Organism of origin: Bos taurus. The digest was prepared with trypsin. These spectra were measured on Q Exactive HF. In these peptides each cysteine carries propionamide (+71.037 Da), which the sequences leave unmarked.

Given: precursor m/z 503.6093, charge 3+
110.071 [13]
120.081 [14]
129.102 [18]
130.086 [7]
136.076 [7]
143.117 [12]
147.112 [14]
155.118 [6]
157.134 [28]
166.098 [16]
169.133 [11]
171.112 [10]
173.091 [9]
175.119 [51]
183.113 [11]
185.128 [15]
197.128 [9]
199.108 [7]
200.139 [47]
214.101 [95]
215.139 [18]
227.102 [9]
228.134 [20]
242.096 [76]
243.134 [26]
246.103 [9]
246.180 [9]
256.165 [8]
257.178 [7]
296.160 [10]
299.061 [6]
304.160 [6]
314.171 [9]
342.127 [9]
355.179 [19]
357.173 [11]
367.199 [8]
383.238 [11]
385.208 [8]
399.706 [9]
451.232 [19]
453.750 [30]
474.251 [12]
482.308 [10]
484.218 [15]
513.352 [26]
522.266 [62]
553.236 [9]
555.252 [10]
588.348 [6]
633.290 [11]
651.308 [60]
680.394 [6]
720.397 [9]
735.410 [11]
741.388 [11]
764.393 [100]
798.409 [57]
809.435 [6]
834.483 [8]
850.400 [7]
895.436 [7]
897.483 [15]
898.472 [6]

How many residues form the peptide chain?
15 residues long.

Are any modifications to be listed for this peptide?
Modifications to report: none.

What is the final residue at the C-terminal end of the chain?
Lysine (K)

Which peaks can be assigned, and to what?
147.112 = y1 +K; 246.180 = y2 +V; 383.238 = y3 +H; 482.308 = y4 +V; 741.388 = y7 +GSD; 798.409 = y8 +G; 399.706 = y8++; 897.483 = y9 +V; 228.134 = b2 +NL; 357.173 = b3 +E; 129.102 = y1-H2O; 130.086 = y1-NH3; 200.139 = a2; 256.165 = LAA internal; 296.160 = ELA-H2O internal; 314.171 = ELA internal; 385.208 = ELAA internal; 451.232 = DVHV internal; 110.071 = imm(H)

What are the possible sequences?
{"NLELAAVGGSDVHVK": 0.99}

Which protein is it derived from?
Enoyl-[acyl-carrier-protein] reductase, mitochondrial (MECR, A0AAA9RUC1), residues 77 to 91.